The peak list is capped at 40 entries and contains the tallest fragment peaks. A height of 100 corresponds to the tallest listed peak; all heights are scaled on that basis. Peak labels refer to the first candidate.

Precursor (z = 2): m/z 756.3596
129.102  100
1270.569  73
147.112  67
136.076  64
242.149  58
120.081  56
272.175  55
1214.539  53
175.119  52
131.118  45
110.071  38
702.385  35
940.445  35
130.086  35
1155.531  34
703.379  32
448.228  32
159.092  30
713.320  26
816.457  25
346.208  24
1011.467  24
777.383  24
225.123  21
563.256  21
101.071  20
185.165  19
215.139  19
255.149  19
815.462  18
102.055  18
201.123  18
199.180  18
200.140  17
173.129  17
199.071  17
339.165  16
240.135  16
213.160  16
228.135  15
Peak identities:
101.071 → imm Q
136.076 → imm Y
159.092 → imm W
175.119 → y1
225.123 → b2-NH3
242.149 → b2
339.165 → b3-H2O
448.228 → y3
563.256 → y4
777.383 → y6
940.445 → y7
1155.531 → y10
1270.569 → y11
Suggested sequence: LQDGSAYTIDWSR
Probability correct: 99%
Mods: none
Precursor error: -0.4 ppm
Share of listed intensity explained: 36%
Bonds covered: 7 of 12
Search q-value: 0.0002
Protein's organism: Homo sapiens

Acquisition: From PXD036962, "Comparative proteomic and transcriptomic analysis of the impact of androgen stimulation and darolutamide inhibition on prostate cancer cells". Derived from Homo sapiens. The sample: strain: VCaP; material: prostate cancer cell line. Digestion protease: trypsin. Acquired on Q Exactive Plus with HCD.